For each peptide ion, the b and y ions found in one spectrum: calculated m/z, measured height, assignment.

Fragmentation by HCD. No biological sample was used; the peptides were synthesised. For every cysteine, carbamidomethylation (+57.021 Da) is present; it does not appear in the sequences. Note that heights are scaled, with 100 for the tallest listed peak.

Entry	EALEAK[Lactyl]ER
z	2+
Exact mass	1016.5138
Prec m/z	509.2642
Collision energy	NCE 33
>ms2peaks
175.119/29(y1)  201.087/30(b2)  288.161/2(y4^2)  304.162/17(y2)  314.171/6(b3)  409.224/2(y6^2)
443.214/1(b4)  504.278/31(y3)  575.315/100(y4)  704.357/91(y5)  817.441/42(y6)  843.409/1(b7)
888.479/5(y7)

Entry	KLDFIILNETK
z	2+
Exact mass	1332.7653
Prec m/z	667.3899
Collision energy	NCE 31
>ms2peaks
147.113/100(y1)  242.186/32(b2)  248.160/82(y2)  357.213/73(b3)  377.203/36(y3)  422.271/20(b7^2)
491.246/50(y4)  504.282/29(b4)  543.813/4(b9^2)  546.800/8(y9^2)  604.330/86(y5)  617.366/25(b5)
717.414/83(y6)  730.450/28(b6)  830.498/49(y7)  843.534/22(b7)  957.577/14(b8)  977.567/51(y8)
1086.619/12(b9)  1092.594/99(y9)  1205.678/49(y10)

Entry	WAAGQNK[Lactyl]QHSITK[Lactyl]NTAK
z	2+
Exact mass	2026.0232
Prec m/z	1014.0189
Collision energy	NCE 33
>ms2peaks
147.113/49(y1)  218.150/73(y2)  258.124/100(b2)  319.198/58(y3)  329.161/48(b3)  433.241/97(y4)
633.357/70(y5)  734.404/97(y6)  847.488/33(y7)  885.461/73(y15^2)  934.520/81(y8)  1071.579/83(y9)
1513.797/47(y12)

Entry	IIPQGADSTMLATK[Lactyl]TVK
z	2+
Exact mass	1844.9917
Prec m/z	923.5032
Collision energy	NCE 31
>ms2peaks
147.113/29(y1)  227.175/10(b2)  246.181/7(y2)  324.228/3(b3)  347.229/21(y3)  547.345/8(y4)
648.393/11(y5)  719.430/10(y6)  750.392/1(b14^2)  761.893/6(y14^2)  810.419/100(y15^2)  832.514/20(y7)
850.450/5(b16^2)  866.961/3(y16^2)  883.452/2(b9)  963.554/5(y8)  1064.602/5(y9)  1127.577/1(b11)
1151.634/20(y10)  1198.614/1(b12)  1266.661/22(y11)  1337.698/9(y12)  1394.720/63(y13)  1522.778/1(y14)
1619.831/2(y15)

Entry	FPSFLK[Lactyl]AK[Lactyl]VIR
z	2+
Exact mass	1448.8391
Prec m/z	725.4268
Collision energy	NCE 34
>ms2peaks
175.119/21(y1)  245.128/23(b2)  288.203/7(y2)  332.160/28(b3)  387.271/9(y3)  429.774/2(y6^2)
479.229/4(b4)  486.316/4(y7^2)  559.850/5(y8^2)  587.388/18(y4)  651.893/22(y10^2)  658.425/56(y5)
858.541/78(y6)  971.625/63(y7)  1118.693/49(y8)  1205.725/100(y9)  1302.778/13(y10)

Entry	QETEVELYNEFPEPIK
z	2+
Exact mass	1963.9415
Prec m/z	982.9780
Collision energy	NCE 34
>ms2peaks
147.113/82(y1)  258.108/35(b2)  260.197/19(y2)  357.250/85(y3)  583.345/100(y5)  730.413/33(y6)
829.394/18(b7)  973.499/77(y8)  1136.562/56(y9)  1249.646/53(y10)  1378.689/44(y11)  1477.757/24(y12)
1606.800/21(y13)

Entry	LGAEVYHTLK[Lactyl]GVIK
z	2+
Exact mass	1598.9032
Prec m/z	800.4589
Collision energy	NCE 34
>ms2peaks
147.113/69(y1)  171.113/41(b2)  242.150/40(b3)  260.197/58(y2)  371.193/63(b4)  416.287/38(y4)
470.261/18(b5)  484.300/17(y8^2)  565.832/12(y9^2)  592.819/6(b10^2)  615.366/14(y10^2)  616.403/33(y5)
621.330/15(b11^2)  633.324/10(b6)  670.864/5(b12^2)  679.888/8(y11^2)  715.406/13(y12^2)  729.487/20(y6)
743.917/26(y13^2)  770.383/22(b7)  830.535/69(y7)  871.431/29(b8)  967.594/100(y8)  984.515/21(b9)
1130.657/94(y9)  1184.631/34(b10)  1229.725/27(y10)  1241.652/58(b11)  1340.721/48(b12)  1358.768/13(y11)
1453.805/12(b13)

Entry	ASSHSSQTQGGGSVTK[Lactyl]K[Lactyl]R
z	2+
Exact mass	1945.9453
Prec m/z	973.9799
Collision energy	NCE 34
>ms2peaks
159.076/1(b2)  175.119/25(y1)  375.235/17(y2)  383.167/39(b4)  470.199/45(b5)  557.231/12(b6)
575.351/17(y3)  676.399/23(y4)  685.290/20(b7)  775.467/9(y5)  786.338/11(b8)  851.429/31(y15^2)
862.499/10(y6)  886.924/3(b17^2)  894.945/8(y16^2)  914.396/11(b9)  919.521/18(y7)  938.461/3(y17^2)
971.418/5(b10)  976.542/25(y8)  1028.439/4(b11)  1033.564/100(y9)  1085.461/2(b12)  1161.622/52(y10)
1172.493/3(b13)  1262.670/82(y11)  1271.561/3(b14)  1390.729/30(y12)  1477.760/71(y13)  1564.792/76(y14)
1572.725/3(b16)  1772.841/3(b17)

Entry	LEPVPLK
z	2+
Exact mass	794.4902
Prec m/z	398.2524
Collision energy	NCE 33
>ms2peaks
147.113/22(y1)  243.134/13(b2)  260.197/11(y2)  277.189/4(y5^2)  357.250/100(y3)  456.318/6(y4)
536.308/1(b5)  553.371/16(y5)  682.413/1(y6)

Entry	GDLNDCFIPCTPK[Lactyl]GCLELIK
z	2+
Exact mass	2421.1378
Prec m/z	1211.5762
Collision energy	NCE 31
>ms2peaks
147.113/100(y1)  173.056/10(b2)  286.140/16(b3)  373.281/43(y3)  502.324/19(y4)  515.210/42(b5)
615.408/44(y5)

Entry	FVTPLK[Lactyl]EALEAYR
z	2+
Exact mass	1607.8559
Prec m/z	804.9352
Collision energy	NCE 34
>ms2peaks
175.119/14(y1)  247.144/53(b2)  338.182/7(y2)  348.192/12(b3)  409.219/19(y3)  526.275/4(y8^2)
538.262/14(y4)  558.329/1(b5)  582.817/3(y9^2)  631.343/37(y10^2)  651.346/14(y5)  681.867/10(y11^2)
722.383/40(y6)  851.426/67(y7)  1051.542/66(y8)  1164.626/29(y9)  1261.679/100(y10)  1362.726/26(y11)

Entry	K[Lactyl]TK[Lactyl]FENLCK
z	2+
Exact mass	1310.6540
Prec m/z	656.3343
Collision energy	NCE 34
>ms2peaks
147.113/89(y1)  302.171/100(b2)  325.181/7(b4^2)  446.724/7(b6^2)  502.287/90(b3)  505.752/30(y7^2)
649.356/19(b4)  778.398/19(b5)  892.441/32(b6)  1005.525/18(b7)

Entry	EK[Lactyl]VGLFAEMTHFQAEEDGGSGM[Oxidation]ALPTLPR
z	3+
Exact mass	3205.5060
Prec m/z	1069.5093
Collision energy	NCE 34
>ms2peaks
175.119/35(y1)  272.172/29(y2)  330.166/61(b2)  429.234/15(b3)  486.303/6(y4)  583.356/100(y5)
696.440/14(y6)  767.477/14(y7)  1172.609/11(y12)

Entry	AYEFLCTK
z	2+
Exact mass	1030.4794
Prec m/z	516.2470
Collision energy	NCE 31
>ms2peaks
147.113/40(y1)  235.108/63(b2)  248.160/35(y2)  364.150/15(b3)  408.191/55(y3)  480.728/2(y7^2)
511.219/4(b4)  521.275/46(y4)  668.344/69(y5)  797.386/100(y6)  960.450/8(y7)